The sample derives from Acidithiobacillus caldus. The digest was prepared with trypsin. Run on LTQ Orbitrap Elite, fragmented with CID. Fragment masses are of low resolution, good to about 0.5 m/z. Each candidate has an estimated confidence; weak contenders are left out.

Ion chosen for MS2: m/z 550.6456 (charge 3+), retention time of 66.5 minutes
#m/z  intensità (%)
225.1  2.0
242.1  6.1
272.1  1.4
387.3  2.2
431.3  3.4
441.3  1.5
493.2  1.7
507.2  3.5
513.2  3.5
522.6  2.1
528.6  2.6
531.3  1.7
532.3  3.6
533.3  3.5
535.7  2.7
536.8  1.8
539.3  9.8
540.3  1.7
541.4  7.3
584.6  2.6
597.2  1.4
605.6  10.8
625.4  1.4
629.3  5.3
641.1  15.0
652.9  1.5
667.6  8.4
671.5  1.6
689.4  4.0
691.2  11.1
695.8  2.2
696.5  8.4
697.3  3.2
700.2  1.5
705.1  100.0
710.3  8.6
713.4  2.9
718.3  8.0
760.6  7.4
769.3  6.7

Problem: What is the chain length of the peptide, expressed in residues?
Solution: It contains 14 residues.

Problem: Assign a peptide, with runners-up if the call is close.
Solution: LQQALALLQMVEHR
Confidence in the match: secure

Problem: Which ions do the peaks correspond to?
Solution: 242.1 = b2, 605.6 = y10^2 or b11^2, 641.1 = y11^2, 705.1 = y12^2

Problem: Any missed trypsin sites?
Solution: Zero.

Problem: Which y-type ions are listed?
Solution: y11 and y12.